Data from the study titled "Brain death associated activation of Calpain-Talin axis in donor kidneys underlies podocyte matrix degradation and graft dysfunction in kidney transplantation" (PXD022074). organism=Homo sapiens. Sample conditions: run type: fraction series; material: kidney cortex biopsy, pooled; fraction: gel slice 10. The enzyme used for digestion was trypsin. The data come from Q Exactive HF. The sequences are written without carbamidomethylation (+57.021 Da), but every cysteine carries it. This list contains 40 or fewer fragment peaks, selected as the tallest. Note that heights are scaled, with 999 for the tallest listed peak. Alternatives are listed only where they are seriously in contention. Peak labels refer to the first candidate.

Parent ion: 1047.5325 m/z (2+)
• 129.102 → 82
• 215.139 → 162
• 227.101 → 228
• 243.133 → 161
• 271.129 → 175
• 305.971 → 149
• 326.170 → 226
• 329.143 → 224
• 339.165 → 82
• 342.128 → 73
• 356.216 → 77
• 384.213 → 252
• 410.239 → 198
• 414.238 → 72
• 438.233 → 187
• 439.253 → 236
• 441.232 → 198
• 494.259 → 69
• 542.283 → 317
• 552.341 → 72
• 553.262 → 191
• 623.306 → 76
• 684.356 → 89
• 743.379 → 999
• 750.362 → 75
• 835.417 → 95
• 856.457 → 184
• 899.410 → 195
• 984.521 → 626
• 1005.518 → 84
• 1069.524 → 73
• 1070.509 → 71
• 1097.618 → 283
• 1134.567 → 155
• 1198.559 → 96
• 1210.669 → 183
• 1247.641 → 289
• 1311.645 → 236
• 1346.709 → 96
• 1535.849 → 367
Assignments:
- y1-H2O, 129.102
- a2, 215.139
- b2, 243.133
- int(GGVD), 329.143
- b4-H2O, 339.165
- b5-H2O, 438.233
- y4, 494.259
- b6-H2O, 553.262
- y5, 623.306
- b7, 684.356
- y7-CH4SO, 835.417
- y7, 899.410
- y9-CH4SO, 1005.518
- y9, 1069.524
- y10-CH4SO, 1134.567
- y10, 1198.559
- y11-CH4SO, 1247.641
- y11, 1311.645
- y12-CH4SO, 1346.709
Call: ELGGVDLVIEAVFEEM[Oxidation]SLK [90%]
Mods: oxidation on M16 | Mass error: -4.7 ppm | Share of listed intensity explained: 34% | Bonds covered: 8 of 18 | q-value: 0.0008 | Organism: Homo sapiens | Order not fixed by the main ion series: E1-L2, G3-L7, A11-V12, F13-E14, M16-K19